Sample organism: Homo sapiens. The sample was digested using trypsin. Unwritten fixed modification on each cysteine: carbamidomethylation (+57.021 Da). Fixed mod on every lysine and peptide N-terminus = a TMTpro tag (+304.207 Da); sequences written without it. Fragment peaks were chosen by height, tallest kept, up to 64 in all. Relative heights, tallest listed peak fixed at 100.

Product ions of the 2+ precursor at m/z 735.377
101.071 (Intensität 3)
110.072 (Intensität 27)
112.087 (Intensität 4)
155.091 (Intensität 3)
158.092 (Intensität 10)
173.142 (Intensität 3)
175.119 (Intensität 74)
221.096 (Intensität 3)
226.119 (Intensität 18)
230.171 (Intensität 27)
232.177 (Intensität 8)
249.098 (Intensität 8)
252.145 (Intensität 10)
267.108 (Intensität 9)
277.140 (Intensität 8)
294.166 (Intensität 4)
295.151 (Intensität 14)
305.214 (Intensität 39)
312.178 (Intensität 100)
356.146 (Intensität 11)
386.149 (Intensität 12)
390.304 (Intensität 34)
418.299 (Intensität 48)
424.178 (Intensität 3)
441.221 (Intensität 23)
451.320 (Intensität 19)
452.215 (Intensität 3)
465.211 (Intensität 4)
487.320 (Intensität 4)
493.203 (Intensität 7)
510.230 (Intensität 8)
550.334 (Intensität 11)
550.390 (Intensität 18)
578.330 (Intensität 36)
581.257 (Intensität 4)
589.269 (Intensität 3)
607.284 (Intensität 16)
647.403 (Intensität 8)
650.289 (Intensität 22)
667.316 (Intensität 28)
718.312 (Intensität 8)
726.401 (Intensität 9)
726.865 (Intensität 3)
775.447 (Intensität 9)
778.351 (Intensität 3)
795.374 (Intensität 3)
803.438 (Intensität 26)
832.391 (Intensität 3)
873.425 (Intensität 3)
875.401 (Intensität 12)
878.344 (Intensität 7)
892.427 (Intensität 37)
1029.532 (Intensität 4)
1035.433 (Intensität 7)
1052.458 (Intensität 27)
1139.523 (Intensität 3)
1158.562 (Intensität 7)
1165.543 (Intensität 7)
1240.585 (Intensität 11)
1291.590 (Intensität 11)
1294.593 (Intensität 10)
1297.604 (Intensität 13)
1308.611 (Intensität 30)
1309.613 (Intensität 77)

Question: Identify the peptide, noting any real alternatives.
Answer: ICPQPEEHR
Assignment confidence: 99%

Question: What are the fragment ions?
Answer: 175.119 [y1] | 312.178 [y2] | 441.221 [y3] | 667.316 [y5] | 795.374 [y6] | 892.427 [y7] | 1052.458 [y8] | 418.299 [b1] | 578.330 [b2] | 803.438 [b4] | 1029.532 [b6] | 158.092 [y1-17] | 294.166 [y2-18] | 295.151 [y2-17] | 650.289 [y5-17] | 778.351 [y6-17] | 875.401 [y7-17] | 1035.433 [y8-17] | 390.304 [a1] | 550.334 [a2] | 775.447 [a4] | 726.865 [parent-17(2+)] | 226.119 [int(PQ)] | 249.098 [int(EH-18)] | 267.108 [int(EH)] | 356.146 [int(PEE)] | 386.149 [int(CPQ)] | 452.215 [int(PQPE)] | 493.203 [int(PEEH)] | 581.257 [int(PQPEE)] | 718.312 [int(PQPEEH)] | 101.071 [immonium Q] | 110.072 [immonium H] | 112.087 [immonium R-17] | 305.214 [tag ion]

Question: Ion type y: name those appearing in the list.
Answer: y1, y2, y3, y5, y6, y7 and y8.